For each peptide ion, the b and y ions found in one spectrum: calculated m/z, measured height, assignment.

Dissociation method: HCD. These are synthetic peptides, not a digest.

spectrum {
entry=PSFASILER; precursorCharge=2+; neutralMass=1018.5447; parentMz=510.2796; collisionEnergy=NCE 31
175.119 : 110 "y1"
185.092 : 380 "b2"
304.162 : 40 "y2"
332.160 : 130 "b3"
403.198 : 70 "b4"
417.246 : 100 "y3"
418.237 : 20 "y7^2"
490.230 : 20 "b5"
530.330 : 110 "y4"
617.362 : 470 "y5"
688.399 : 669 "y6"
835.467 : 859 "y7"
922.499 : 999 "y8"
}

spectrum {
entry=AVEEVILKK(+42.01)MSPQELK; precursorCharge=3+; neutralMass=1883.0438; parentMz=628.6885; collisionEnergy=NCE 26
147.113 : 20 "y1"
171.113 : 180 "b2"
260.197 : 30 "y2"
300.155 : 30 "b3"
307.679 : 20 "y5^2"
429.198 : 40 "b4"
526.821 : 20 "b9^2"
528.266 : 30 "b5"
565.816 : 110 "y9^2"
614.351 : 120 "y5"
622.358 : 150 "y10^2"
641.350 : 20 "b6"
678.900 : 220 "y11^2"
701.383 : 110 "y6"
728.434 : 210 "y12^2"
754.435 : 10 "b7"
792.955 : 290 "y13^2"
832.423 : 60 "y7"
857.476 : 999 "y14^2"
882.529 : 20 "b8"
907.011 : 30 "y15^2"
1002.529 : 80 "y8"
1052.635 : 20 "b9"
1130.624 : 40 "y9"
1243.708 : 20 "y10"
}

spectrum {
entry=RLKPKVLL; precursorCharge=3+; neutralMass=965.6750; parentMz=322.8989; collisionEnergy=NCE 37
132.102 : 949 "y1"
245.186 : 80 "y2"
248.174 : 330 "b4^2"
270.192 : 809 "b2"
312.221 : 679 "b5^2"
361.755 : 110 "b6^2"
398.287 : 999 "b3"
472.349 : 50 "y4"
495.340 : 230 "b4"
623.435 : 569 "b5"
722.504 : 70 "b6"
}

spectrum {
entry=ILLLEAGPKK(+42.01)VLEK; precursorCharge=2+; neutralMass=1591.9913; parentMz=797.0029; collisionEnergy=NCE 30
147.113 : 230 "y1"
227.175 : 999 "b2"
276.155 : 170 "y2"
340.259 : 589 "b3"
389.239 : 180 "y3"
453.344 : 80 "b4"
470.795 : 10 "y8^2"
488.308 : 70 "y4"
506.314 : 100 "y9^2"
553.353 : 90 "b10^2"
570.835 : 150 "y10^2"
582.386 : 70 "b5"
602.887 : 30 "b11^2"
627.377 : 330 "y11^2"
653.423 : 40 "b6"
658.413 : 80 "y5"
659.429 : 40 "b12^2"
683.919 : 519 "y12^2"
710.445 : 40 "b7"
740.461 : 200 "y13^2"
786.508 : 20 "y6"
883.561 : 210 "y7"
935.592 : 10 "b9"
940.583 : 490 "y8"
1011.620 : 440 "y9"
1105.698 : 70 "b10"
1140.662 : 390 "y10"
1204.766 : 130 "b11"
1253.746 : 270 "y11"
1317.850 : 60 "b12"
1366.830 : 140 "y12"
1446.893 : 40 "b13"
}